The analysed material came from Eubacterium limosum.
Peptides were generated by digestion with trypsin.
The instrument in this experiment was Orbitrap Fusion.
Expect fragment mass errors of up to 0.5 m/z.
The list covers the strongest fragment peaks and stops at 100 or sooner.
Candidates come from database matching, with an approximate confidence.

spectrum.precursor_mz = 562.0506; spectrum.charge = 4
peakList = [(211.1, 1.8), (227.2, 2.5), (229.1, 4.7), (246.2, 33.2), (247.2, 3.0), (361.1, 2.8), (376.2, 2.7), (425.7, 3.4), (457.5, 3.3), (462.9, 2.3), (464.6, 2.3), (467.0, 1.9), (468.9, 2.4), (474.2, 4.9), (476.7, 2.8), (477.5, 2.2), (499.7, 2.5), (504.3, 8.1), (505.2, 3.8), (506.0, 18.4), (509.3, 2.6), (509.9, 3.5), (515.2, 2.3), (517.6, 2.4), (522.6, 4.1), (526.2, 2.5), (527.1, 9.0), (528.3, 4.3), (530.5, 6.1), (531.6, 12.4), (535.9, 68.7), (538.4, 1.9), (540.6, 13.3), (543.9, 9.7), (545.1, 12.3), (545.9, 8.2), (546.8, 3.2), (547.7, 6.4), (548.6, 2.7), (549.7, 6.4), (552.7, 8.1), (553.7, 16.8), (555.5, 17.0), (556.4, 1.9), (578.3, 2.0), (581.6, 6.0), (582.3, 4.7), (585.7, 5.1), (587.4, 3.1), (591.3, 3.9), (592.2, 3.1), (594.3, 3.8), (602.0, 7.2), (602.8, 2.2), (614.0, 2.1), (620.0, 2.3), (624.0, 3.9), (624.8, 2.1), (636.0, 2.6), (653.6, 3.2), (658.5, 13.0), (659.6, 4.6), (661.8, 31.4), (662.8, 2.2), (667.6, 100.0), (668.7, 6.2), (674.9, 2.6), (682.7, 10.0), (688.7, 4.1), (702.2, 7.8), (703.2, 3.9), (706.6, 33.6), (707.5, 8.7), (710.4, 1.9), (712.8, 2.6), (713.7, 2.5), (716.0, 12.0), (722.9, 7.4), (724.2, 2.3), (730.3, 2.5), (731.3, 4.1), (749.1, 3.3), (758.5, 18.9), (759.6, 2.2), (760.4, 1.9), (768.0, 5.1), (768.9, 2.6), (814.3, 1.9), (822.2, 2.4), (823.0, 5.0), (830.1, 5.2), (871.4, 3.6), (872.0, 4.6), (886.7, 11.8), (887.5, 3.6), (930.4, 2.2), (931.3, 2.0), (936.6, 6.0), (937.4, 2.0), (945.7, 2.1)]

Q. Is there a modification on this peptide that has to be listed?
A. No, none to report.

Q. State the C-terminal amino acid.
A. R, arginine.

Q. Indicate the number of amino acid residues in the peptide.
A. Number of residues: 19.

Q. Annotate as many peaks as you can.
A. 246.2 y2; 361.1 y3; 474.2 y4; 587.4 y5; 545.1 y9 2+; 658.5 y11 2+; 758.5 y13 2+; 506.0 y13 3+; 706.6 y18 3+; 504.3 b4; 730.3 b6; 930.4 b8; 716.0 b12 2+; 553.7 b14 3+; 886.7 b15 2+; 667.6 b17 3+

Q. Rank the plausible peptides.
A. KPMFPEAELLHHIDIIDAR
Certainty: confident, 99%

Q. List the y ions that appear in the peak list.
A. y2, y3, y4, y5, y9, y11, y13 and y18.

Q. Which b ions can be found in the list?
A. b4, b6, b8, b12, b14, b15 and b17.

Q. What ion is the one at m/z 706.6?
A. Peak m/z 706.6 -> y18 3+: the last 18 residues (PMFPEAELLHHIDIIDAR), charge 3+.

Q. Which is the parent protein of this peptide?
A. HD domain-containing protein (PTZ04_19400, A0ABT5UTZ4), residues 263 to 281; the same sequence is also encoded elsewhere (other genes: 2).